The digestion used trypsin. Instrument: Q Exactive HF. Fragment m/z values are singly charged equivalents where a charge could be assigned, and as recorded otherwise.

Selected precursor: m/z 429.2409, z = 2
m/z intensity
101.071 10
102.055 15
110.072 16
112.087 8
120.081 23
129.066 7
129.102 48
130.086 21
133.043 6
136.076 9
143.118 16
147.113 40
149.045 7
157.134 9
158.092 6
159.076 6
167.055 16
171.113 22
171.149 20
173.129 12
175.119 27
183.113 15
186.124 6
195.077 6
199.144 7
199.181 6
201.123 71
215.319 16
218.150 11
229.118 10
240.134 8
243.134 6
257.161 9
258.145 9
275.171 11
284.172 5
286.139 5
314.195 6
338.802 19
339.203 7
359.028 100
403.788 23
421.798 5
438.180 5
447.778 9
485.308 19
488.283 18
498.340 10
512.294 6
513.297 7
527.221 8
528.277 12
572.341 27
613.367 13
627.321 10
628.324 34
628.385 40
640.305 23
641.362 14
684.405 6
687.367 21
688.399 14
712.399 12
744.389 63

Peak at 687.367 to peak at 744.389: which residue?
A difference of 57.022 is observed; it matches glycine (G), residue mass 57.021.

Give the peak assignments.
Q immonium = 101.071, y1-H2O+ = 129.102, y1-NH3+ = 130.086, a2+ = 143.118, y1+ = 147.113, b2+ = 171.113, y2-H2O+ = 257.161, a3+ = 258.145, y2+ = 275.171, b3+ = 286.139, internal PIQ = 339.203, y4+ = 485.308, y5+ = 572.341, y6+ = 687.367, y7+ = 744.389

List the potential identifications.
1. LGDSPIQK, high, 99%

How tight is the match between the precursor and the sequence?
That is an error of +2.1 ppm, since the calculated m/z is 429.2400.

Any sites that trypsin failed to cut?
No, none.